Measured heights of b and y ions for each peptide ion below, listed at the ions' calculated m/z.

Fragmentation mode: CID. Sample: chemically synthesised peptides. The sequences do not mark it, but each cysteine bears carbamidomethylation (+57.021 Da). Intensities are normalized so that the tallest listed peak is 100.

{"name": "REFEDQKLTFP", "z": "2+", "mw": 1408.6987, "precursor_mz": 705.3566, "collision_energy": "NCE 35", "peak_mz": [263.1390, 286.1510, 339.1481, 403.1774, 433.2194, 477.2708, 523.7669, 562.2620, 574.2908, 627.3060, 647.8250, 677.2889, 733.4243, 805.3475, 933.4424, 1046.5265, 1124.5623, 1147.5742, 1294.6426], "i": [13, 3, 4, 1, 7, 6, 3, 18, 12, 8, 100, 31, 10, 29, 10, 7, 3, 9, 2], "ion": ["y2", "b2", "b5++", "b6++", "b3", "y4", "b8++", "b4", "b9++", "y10++", "b10++", "b5", "y6", "b6", "b7", "b8", "y9", "b9", "b10"]}

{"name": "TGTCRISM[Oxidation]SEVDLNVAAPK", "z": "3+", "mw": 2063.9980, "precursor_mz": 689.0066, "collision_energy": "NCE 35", "peak_mz": [243.1577, 244.1656, 260.1241, 300.1792, 315.2027, 345.1736, 356.7213, 386.2398, 388.6896, 414.2347, 420.1548, 462.2073, 463.7689, 485.3082, 505.7233, 528.2902, 570.2446, 571.8062, 576.2559, 599.3511, 619.7788, 645.3239, 677.2923, 712.4352, 733.8344, 745.3820, 776.3719, 790.8558, 823.4326, 827.4622, 840.3900, 875.9086, 903.4479, 911.4271, 923.4073, 926.5306, 959.9535, 982.4824, 1010.4394, 1055.5731, 1139.4819, 1142.6052, 1238.5504], "i": [3, 20, 4, 4, 40, 1, 2, 10, 2, 3, 2, 6, 9, 8, 3, 3, 77, 10, 8, 28, 42, 16, 95, 15, 8, 3, 13, 15, 2, 56, 23, 100, 33, 58, 6, 44, 6, 5, 1, 2, 5, 5, 2], "ion": ["y5++", "y2", "b3", "y6++", "y3", "b6++", "y7++", "y4", "b7++", "y8++", "b4", "b8++", "y9++", "y5", "b9++", "y10++", "b10++", "y11++", "b5", "y6", "b11++", "y12++", "b12++", "y7", "b13++", "y14++", "b7", "b14++", "y15++", "y8", "b15++", "b16++", "y16++", "b17++", "b8", "y9", "b18++", "y18++", "b9", "y10", "b10", "y11", "b11"]}

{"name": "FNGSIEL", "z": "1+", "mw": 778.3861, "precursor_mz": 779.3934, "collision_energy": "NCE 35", "peak_mz": [261.1445, 262.1186, 319.1401, 374.2286, 406.1721, 461.2606, 518.2820, 519.2562, 632.3250, 648.2988], "i": [6, 8, 13, 10, 20, 4, 25, 73, 6, 100], "ion": ["y2", "b2", "b3", "y3", "b4", "y4", "y5", "b5", "y6", "b6"]}

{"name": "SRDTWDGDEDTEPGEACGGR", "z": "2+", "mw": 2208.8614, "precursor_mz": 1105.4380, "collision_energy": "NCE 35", "peak_mz": [359.1674, 449.1925, 520.2296, 646.2944, 761.3213, 803.3464, 818.3428, 932.3890, 933.3697, 989.8714, 1033.4368, 1062.4124, 1148.4636, 1177.4392, 1277.5062, 1278.4869, 1392.5332, 1407.5295, 1449.5547, 1564.5817, 1690.6464, 1750.6609, 1761.6835, 1851.7086, 1966.7356], "i": [4, 2, 10, 2, 100, 52, 1, 6, 44, 2, 69, 9, 10, 53, 39, 17, 2, 29, 87, 2, 7, 1, 1, 6, 2], "ion": ["b3", "y4", "y5", "b5", "b6", "y8", "b7", "y9", "b8", "b18++", "y10", "b9", "y11", "b10", "y12", "b11", "y13", "b12", "y14", "y15", "b15", "y16", "b16", "y17", "y18"]}